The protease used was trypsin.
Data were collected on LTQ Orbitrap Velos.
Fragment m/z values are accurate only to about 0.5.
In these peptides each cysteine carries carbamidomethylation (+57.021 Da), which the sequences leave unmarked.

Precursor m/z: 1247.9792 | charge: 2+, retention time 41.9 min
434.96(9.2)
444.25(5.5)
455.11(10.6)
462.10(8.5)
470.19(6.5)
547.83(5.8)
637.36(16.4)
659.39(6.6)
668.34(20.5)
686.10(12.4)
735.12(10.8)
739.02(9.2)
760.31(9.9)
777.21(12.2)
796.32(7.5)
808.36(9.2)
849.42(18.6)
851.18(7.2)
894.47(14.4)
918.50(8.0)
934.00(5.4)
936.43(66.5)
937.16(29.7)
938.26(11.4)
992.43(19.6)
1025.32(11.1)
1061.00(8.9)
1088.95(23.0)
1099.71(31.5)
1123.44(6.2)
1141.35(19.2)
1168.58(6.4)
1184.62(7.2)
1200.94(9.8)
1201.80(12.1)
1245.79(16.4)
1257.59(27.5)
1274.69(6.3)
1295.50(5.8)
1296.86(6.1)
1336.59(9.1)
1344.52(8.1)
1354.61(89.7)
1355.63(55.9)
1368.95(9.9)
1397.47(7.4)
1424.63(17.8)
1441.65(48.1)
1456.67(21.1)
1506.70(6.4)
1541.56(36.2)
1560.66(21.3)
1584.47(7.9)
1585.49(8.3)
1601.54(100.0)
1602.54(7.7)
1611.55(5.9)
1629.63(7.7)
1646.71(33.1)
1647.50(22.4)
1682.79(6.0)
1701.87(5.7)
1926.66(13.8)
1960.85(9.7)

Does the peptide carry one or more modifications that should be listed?
No, none to report.

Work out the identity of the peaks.
637.36 is y6, 849.42 is y8 +PD, 936.43 is y9 +S, 1099.71 is y10 +Y, 1257.59 is y12 +GT, 1354.61 is y13 +P, 1441.65 is y14 +S, 1601.54 is y15 +C, 851.18 is y16++ +V, 1088.95 is y20++, 894.47 is b8, 1141.35 is b10 +CS, 1295.50 is b12 +PG, 1646.71 is b15 +TYS, 918.50 is y9-H2O, 1336.59 is y13-H2O, 1424.63 is y14-NH3, 1682.79 is y16-H2O, 777.21 is b7-H2O, 1123.44 is b10-H2O, 1541.56 is b14-H2O, 1629.63 is b15-NH3, 668.34 is a6, 1355.63 is y13 isotope, 1602.54 is y15 isotope

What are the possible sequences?
  SCAGCCVVCSPGTYSPDSAGSCR (almost certain, 99%)

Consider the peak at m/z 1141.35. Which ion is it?
Ion: b10. m/z: 1141.35. Corresponds to the first 10 residues (SCAGCCVVCS), charge 1+.

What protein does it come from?
Zona pellucida-binding protein 2 (ZPBP2, Q6PVW7), residues 314 to 336.

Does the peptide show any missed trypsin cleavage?
No missed cleavages.